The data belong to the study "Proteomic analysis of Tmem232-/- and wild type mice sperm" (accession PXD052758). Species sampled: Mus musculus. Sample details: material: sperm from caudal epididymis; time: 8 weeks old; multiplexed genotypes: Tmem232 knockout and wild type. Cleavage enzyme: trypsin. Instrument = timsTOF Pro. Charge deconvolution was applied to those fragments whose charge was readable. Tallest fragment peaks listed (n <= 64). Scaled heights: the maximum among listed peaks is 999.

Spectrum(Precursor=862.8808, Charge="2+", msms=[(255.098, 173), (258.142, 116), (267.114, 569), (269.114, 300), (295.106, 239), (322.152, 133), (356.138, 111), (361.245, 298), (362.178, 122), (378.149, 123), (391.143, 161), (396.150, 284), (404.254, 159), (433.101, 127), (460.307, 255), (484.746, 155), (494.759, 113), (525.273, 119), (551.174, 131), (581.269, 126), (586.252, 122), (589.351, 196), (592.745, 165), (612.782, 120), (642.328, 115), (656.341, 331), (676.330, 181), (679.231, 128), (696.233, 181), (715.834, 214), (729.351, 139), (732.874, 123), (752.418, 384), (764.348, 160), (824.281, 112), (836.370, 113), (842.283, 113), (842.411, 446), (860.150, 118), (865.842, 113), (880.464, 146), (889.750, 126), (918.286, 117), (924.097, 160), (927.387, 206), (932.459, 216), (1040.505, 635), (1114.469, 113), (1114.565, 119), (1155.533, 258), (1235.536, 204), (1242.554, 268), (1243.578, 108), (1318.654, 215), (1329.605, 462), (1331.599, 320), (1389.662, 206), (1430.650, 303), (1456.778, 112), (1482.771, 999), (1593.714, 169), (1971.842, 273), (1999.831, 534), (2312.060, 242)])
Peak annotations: 267.114 a2, 295.106 b2, 361.245 y3, 378.149 b3-H2O, 391.143 int. TSSD, 460.307 y4, 589.351 y5, 612.782 y10-H2O++, 715.834 y12++, 752.418 y6, 880.464 y7, 1040.505 y8, 1155.533 y9, 1242.554 y10, 1329.605 y11, 1430.650 y12, 1593.714 y13
ID: MYTSSDC[+57.0215]QYEVTIK, 0.99
Modifications: carbamidomethylation on C7
Elemental formula: C73H113N17O27S2
Theoretical neutral mass: 1723.7433 Da
Bonds covered: 11 of 13
Stretches of unproven order: T12-K14